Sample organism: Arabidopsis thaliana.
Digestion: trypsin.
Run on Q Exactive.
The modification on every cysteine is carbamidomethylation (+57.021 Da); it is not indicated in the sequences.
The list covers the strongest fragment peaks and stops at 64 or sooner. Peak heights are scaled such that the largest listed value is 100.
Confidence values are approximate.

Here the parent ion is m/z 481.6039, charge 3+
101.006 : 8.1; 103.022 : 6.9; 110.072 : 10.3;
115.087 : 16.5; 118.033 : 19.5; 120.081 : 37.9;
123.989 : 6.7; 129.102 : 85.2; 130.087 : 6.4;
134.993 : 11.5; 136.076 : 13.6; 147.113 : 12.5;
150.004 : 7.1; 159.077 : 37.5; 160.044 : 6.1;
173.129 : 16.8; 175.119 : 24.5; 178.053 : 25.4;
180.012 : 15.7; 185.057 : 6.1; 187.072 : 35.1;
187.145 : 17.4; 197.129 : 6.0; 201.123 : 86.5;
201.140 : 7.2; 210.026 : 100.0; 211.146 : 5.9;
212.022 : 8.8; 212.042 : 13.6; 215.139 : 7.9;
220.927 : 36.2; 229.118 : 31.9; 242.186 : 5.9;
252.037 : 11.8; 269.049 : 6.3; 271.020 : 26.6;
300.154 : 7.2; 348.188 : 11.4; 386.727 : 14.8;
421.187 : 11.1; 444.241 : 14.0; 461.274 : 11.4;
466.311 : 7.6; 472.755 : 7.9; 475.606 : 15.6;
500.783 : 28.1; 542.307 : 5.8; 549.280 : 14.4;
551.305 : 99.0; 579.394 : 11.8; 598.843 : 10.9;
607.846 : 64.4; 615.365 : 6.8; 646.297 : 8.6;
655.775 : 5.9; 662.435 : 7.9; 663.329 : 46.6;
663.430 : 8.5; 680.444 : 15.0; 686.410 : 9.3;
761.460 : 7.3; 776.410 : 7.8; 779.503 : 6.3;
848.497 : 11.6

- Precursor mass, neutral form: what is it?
  The value is 1441.790 Da, the product of (m/z − 1.00728) and 3.

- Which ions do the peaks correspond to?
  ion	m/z
y1+ +R	175.119
y6++	386.727
y7++ +D	444.241
y8++ +L	500.783
y9++ +T	551.305
y10++ +L	607.846
b2+ +DL	229.118
y9-H2O++	542.307
y10-H2O++	598.843
a2+	201.123
precursor-H2O+++	475.606

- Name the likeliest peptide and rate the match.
  DLLTLDEKSPRR
Match confidence: firm, 99%

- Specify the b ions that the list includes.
  b2.

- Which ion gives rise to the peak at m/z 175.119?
  The peak at m/z 175.119 belongs to y1+, i.e. the last residue (R), charge 1+.

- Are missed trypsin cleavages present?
  The sequence shows 2: after K8 and R11.

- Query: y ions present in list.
  y1, y6, y7, y8, y9 and y10.